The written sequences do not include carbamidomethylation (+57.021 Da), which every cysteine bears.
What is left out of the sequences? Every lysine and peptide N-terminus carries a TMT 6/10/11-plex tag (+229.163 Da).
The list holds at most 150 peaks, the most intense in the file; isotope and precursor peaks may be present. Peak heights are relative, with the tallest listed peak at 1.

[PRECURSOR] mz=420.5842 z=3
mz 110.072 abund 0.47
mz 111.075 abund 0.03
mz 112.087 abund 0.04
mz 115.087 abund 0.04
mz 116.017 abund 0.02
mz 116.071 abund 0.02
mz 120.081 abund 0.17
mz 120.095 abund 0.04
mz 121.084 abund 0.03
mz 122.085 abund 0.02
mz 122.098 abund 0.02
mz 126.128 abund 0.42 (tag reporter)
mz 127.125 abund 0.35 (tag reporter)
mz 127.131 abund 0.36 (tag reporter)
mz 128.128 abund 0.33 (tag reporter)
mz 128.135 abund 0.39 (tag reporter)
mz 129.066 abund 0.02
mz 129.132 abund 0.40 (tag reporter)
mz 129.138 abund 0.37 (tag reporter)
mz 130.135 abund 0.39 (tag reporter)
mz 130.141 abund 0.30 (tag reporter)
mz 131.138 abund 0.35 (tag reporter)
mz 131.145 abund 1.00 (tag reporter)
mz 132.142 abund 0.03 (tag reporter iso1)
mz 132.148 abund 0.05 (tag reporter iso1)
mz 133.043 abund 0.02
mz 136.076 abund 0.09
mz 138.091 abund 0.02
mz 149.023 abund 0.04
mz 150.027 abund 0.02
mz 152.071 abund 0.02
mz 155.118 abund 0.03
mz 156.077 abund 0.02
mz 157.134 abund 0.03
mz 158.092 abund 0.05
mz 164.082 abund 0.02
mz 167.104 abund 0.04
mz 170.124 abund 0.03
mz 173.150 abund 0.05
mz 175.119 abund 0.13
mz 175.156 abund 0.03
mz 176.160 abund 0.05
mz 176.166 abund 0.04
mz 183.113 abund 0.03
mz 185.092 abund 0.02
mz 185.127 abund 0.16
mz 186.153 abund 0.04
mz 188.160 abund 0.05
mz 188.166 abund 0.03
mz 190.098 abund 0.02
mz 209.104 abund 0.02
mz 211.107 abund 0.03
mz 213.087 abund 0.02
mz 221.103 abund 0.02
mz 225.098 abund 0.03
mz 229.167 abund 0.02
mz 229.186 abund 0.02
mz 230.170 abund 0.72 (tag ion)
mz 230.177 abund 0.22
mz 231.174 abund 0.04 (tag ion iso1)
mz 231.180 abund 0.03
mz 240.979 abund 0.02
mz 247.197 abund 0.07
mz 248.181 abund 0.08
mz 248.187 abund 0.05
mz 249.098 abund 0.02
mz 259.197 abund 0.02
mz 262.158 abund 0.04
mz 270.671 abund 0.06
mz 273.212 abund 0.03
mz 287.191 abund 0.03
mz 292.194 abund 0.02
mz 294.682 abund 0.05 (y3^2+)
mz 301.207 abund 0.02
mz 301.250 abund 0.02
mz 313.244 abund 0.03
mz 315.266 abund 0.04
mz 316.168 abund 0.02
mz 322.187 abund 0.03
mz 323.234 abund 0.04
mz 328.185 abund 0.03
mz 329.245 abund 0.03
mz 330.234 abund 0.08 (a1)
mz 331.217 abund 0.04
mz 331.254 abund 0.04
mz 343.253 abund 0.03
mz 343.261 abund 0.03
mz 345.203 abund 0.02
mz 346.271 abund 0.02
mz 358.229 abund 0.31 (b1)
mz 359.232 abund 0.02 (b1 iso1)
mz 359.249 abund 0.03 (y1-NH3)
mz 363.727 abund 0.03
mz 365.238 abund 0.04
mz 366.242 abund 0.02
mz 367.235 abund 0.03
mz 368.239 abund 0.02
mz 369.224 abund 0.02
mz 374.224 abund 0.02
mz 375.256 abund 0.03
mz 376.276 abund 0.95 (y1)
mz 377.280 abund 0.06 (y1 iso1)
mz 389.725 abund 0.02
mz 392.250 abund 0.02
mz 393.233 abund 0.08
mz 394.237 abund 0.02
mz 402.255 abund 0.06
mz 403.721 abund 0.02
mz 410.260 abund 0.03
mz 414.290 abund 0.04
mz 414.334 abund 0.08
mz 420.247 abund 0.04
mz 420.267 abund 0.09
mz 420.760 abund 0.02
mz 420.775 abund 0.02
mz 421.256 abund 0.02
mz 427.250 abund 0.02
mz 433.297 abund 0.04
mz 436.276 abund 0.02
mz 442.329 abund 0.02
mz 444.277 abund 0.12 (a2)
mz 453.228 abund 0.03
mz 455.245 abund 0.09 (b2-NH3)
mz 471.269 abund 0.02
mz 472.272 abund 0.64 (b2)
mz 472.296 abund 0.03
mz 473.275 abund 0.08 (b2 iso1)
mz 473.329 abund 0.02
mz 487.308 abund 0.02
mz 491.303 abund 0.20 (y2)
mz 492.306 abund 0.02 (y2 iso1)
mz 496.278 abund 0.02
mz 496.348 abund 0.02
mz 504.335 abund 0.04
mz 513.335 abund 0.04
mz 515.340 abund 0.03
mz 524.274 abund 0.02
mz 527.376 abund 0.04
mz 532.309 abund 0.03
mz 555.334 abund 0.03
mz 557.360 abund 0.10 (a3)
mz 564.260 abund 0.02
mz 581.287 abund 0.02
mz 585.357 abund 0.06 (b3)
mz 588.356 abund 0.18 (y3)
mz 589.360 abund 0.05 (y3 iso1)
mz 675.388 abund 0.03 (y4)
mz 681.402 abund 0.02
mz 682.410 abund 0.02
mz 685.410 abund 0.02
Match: QNISPDK, 98%
Molecular formula: C49[13C]8H96N12[15N]2O17
Monoisotopic mass: 1258.7287 Da
Precursor error: +1.6 ppm
Explained intensity: 65%
Bonds covered: 6 of 6
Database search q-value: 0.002
Source protein: Cytoplasmic dynein 1 heavy chain 1 (DYNC1H1, Q14204)
Protein positions: 4231-4237
Species: Homo sapiens
Residues whose order the peaks leave open: none

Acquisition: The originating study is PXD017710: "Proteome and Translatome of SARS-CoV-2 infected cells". Sample organism: Homo sapiens. Recorded for this sample: run type: fraction series; material: cells; fraction: 4. The digest was prepared with trypsin. The mass spectrometer used was Q Exactive HF, with HCD as the fragmentation method.